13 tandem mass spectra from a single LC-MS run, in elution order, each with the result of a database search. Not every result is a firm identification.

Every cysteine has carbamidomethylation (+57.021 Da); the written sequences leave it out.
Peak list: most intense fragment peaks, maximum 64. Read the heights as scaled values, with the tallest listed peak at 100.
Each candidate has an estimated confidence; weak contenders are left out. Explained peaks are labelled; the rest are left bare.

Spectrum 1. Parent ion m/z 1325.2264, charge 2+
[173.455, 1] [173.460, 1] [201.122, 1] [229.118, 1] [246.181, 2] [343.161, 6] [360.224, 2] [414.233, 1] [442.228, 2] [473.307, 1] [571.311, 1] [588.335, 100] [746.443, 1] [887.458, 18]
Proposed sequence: unassigned

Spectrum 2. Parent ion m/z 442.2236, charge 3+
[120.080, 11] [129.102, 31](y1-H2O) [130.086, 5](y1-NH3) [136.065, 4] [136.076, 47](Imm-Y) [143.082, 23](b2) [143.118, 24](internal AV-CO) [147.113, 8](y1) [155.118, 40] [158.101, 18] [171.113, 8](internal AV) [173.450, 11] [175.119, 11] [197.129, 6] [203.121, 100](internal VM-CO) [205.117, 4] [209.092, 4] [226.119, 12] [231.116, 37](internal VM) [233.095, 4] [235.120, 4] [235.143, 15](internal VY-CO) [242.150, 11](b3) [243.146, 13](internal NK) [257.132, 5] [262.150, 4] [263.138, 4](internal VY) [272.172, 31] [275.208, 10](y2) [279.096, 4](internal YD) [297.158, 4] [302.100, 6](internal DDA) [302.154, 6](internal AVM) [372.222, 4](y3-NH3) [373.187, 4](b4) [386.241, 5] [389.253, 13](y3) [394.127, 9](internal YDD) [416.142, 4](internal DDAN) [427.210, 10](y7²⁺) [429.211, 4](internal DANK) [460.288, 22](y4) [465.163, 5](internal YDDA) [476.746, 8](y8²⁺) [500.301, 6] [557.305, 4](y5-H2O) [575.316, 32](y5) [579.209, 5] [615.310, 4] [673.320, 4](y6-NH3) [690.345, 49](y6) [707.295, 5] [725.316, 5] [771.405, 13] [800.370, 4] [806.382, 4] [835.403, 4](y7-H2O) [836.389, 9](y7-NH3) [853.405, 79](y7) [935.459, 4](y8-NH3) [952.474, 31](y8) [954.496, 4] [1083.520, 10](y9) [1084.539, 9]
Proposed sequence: AAVMVYDDANKK
Confidence in the match: 99%
Formula: C57H93N15O19S
Theoretical neutral mass: 1323.6493 Da
Mass error: -0.2 ppm
Bond coverage: 10 of 11
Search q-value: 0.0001

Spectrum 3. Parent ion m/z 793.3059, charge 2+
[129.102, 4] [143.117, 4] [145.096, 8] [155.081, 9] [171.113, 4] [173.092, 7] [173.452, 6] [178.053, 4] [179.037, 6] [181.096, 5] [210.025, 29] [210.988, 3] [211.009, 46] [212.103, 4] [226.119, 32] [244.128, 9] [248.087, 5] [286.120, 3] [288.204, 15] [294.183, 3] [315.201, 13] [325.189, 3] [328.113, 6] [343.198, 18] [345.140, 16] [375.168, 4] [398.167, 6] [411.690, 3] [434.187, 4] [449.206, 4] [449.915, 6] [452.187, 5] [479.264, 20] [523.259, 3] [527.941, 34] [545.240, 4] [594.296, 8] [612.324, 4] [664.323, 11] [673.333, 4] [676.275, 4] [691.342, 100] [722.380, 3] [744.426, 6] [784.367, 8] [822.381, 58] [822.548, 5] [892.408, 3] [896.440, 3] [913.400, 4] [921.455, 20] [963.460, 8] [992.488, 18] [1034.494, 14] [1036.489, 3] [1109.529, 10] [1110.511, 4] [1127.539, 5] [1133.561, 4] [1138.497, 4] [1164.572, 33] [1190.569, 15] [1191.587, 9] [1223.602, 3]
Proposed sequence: unknown

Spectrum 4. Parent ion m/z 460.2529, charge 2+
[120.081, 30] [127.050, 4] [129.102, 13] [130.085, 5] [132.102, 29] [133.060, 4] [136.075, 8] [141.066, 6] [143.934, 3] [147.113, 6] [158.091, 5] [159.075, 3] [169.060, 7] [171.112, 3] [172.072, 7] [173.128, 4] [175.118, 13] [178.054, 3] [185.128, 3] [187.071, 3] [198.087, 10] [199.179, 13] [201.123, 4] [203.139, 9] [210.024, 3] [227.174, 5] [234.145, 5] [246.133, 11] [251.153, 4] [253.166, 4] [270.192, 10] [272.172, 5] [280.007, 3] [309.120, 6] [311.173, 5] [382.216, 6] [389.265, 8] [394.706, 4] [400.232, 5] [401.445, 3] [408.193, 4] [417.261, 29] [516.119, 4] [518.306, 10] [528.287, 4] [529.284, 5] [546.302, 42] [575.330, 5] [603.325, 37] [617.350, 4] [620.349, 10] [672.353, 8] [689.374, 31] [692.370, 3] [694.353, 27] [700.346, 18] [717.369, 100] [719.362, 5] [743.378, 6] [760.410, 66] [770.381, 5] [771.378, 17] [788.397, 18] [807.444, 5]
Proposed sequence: not identified

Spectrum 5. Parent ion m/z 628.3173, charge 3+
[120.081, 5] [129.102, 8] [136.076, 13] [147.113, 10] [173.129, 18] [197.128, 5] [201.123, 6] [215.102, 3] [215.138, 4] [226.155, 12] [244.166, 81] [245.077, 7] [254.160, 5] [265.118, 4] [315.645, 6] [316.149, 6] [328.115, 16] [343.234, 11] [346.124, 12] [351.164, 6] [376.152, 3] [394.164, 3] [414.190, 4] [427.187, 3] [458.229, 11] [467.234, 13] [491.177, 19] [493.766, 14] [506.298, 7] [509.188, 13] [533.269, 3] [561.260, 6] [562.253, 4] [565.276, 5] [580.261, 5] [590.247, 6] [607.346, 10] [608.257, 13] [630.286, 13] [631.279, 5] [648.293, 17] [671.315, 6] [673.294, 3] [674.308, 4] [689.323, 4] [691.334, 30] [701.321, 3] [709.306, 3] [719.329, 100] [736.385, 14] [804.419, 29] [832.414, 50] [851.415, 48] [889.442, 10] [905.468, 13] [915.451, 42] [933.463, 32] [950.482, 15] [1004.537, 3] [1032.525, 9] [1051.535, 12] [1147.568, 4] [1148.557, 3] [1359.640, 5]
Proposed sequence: unidentified

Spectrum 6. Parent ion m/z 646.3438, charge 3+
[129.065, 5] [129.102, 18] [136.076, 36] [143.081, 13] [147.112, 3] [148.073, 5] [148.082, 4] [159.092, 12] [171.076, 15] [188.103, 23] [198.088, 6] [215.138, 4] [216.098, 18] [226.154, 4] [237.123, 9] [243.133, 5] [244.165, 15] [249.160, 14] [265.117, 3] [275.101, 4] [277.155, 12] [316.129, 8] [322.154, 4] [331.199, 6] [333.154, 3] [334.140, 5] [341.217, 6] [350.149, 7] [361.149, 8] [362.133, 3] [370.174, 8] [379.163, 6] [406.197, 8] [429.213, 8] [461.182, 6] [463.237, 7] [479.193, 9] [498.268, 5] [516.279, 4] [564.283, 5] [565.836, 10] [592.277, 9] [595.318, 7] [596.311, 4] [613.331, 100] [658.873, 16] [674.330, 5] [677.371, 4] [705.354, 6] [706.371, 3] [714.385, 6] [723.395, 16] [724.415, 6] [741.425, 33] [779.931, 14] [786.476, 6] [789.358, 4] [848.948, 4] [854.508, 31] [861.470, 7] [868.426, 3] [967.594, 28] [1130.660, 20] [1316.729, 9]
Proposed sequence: no reliable match

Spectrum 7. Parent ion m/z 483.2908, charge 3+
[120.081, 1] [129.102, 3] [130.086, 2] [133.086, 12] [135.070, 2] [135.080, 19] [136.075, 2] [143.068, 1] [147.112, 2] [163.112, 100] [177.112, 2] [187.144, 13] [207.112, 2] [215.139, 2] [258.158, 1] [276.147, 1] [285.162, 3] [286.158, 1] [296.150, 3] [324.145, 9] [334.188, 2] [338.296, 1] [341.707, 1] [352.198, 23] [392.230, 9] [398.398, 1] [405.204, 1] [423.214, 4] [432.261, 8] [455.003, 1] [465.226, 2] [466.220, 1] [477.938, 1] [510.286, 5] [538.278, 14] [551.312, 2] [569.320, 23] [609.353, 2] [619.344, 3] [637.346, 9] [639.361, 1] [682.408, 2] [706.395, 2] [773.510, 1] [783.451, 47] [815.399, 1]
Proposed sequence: no reliable match

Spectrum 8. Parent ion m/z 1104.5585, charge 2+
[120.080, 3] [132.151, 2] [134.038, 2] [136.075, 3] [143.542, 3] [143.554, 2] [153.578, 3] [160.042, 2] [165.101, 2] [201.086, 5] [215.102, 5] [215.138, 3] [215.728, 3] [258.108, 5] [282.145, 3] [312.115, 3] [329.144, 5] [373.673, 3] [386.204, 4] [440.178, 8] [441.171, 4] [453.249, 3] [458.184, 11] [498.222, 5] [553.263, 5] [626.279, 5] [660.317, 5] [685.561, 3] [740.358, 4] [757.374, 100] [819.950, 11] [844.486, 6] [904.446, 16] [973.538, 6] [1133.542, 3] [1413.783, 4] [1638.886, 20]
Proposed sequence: not identified

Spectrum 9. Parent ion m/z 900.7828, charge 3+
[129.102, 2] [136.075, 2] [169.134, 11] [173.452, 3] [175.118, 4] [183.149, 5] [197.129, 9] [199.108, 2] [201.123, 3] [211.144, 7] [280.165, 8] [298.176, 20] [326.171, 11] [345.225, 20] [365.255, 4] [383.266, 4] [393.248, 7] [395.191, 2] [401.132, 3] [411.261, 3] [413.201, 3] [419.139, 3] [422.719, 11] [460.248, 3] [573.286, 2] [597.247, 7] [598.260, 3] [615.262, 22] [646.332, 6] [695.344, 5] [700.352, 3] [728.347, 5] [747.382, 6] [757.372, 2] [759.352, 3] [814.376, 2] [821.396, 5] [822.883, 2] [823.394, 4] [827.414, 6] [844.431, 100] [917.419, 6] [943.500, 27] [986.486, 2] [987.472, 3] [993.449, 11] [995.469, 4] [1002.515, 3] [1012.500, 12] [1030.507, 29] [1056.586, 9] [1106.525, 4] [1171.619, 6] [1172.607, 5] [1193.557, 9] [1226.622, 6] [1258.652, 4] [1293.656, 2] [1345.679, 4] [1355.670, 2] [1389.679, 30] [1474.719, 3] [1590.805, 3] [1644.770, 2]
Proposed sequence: unknown

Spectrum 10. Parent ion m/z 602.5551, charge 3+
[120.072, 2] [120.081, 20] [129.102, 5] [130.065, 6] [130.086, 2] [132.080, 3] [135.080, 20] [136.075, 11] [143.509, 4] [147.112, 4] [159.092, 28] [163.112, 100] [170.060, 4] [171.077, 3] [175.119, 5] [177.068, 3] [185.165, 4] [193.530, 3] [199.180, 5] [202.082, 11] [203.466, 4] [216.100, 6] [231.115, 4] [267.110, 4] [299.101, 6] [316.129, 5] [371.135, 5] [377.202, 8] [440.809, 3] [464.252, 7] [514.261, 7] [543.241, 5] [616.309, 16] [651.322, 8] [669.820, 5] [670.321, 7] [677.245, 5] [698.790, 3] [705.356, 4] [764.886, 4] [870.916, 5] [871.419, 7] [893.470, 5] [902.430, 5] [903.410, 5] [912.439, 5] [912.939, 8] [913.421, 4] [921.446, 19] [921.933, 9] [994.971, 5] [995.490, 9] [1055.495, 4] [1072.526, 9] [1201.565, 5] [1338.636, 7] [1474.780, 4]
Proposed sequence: no confident match

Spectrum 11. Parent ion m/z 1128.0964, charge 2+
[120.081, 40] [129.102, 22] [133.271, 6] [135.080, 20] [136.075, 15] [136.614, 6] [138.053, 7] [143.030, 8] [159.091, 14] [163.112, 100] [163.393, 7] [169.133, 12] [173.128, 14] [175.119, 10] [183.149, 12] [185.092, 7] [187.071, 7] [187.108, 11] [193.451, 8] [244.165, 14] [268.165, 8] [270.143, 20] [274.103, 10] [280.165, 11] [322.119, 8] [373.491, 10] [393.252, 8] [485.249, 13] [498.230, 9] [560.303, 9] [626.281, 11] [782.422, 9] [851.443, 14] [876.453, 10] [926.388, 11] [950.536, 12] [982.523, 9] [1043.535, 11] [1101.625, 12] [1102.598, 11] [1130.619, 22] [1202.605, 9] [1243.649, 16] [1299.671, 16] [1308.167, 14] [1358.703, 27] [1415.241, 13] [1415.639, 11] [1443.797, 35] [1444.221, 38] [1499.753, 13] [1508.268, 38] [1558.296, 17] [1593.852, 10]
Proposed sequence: unknown

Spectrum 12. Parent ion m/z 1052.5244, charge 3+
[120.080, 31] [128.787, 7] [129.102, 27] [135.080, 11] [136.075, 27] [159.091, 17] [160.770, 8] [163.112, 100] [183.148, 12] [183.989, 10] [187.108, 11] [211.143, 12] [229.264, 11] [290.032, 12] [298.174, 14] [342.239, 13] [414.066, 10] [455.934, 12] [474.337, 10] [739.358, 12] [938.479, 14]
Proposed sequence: none found

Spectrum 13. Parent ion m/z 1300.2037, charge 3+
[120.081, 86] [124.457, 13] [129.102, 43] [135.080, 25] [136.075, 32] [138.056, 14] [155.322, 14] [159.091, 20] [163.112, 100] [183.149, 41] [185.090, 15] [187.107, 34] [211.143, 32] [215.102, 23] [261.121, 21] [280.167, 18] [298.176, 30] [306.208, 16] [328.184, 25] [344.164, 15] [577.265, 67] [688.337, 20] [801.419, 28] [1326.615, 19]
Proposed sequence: unidentified

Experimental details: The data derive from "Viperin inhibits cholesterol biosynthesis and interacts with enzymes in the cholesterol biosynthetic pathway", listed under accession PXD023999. Sample: Homo sapiens. The proteins underwent trypsin digestion. For these measurements the instrument was Orbitrap Fusion and fragmentation was done by HCD.